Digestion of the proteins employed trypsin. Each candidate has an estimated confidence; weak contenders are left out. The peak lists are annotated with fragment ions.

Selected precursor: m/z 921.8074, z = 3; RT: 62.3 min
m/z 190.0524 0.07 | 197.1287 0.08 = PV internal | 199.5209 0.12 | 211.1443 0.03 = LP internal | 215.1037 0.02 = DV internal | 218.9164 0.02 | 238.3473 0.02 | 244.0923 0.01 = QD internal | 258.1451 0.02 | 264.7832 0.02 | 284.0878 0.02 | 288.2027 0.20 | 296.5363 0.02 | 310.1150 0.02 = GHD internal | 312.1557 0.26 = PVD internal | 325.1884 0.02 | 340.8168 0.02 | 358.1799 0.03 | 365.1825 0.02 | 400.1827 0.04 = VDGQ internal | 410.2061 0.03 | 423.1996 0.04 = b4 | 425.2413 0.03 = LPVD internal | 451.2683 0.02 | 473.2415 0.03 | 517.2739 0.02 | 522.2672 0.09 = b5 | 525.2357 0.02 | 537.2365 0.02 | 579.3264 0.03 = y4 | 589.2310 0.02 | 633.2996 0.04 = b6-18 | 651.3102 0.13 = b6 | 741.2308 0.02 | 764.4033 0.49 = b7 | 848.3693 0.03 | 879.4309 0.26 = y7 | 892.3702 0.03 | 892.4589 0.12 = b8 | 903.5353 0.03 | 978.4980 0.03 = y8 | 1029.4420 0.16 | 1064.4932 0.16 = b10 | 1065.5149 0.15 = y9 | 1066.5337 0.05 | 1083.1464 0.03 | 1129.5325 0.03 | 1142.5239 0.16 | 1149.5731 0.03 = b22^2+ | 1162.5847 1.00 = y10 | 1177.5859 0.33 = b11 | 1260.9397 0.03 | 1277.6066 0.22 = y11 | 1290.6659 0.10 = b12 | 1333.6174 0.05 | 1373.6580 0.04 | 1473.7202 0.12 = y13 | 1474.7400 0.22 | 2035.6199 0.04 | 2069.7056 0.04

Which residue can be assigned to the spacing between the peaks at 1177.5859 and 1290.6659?
The gap is 113.0800, which matches leucine or isoleucine (L/I), residue mass 113.0841.

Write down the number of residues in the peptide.
Length: 25 residues.

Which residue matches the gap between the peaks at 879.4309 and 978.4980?
The gap comes to 99.0671. The residue that fits is valine (V), residue mass 99.0684.

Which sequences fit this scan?
LGHDVELQDGILPVDPSVDGQLYQR
ID confidence: very strong, 99%
Alternatives: none close

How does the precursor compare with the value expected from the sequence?
Error in ppm: +4.6 (calculated m/z 921.8031).